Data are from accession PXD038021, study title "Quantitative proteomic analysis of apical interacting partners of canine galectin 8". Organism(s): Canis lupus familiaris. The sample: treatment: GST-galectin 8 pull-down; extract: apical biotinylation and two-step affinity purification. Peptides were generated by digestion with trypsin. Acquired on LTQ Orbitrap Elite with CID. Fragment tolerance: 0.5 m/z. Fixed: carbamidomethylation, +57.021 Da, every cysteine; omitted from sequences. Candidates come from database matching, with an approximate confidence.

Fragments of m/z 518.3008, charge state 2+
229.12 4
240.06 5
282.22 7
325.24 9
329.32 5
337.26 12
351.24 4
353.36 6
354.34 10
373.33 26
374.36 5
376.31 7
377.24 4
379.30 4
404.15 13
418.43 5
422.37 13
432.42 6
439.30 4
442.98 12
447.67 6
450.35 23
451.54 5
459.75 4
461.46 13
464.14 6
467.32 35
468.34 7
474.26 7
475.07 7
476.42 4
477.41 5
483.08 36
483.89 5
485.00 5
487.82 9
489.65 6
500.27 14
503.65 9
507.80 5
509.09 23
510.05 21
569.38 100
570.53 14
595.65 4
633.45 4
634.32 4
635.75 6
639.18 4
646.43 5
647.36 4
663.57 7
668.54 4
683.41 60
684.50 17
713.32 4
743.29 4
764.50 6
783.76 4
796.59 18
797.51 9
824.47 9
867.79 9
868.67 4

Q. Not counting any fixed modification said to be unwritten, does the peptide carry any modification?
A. No.

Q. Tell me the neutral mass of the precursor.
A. 1034.587 Da [(m/z − 1.00728) × 2].

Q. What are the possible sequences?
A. APALNPVPTR
Confidence in the match: 0.99

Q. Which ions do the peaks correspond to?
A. y3 at 373.33 | y5 at 569.38 | y6 at 683.41 | y7 at 796.59 | y9++ at 483.08 | b4 at 353.36 | b5 at 467.32 | b7 at 663.57 | b5-NH3 at 450.35 | b7-NH3 at 646.43 | a4 at 325.24 | a5 at 439.30 | y3 isotope at 374.36 | b5-NH3 isotope at 451.54 | b5 isotope at 468.34 | y5 isotope at 570.53 | y6 isotope at 684.50 | y7 isotope at 797.51

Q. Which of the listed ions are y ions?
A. y3, y5, y6, y7 and y9.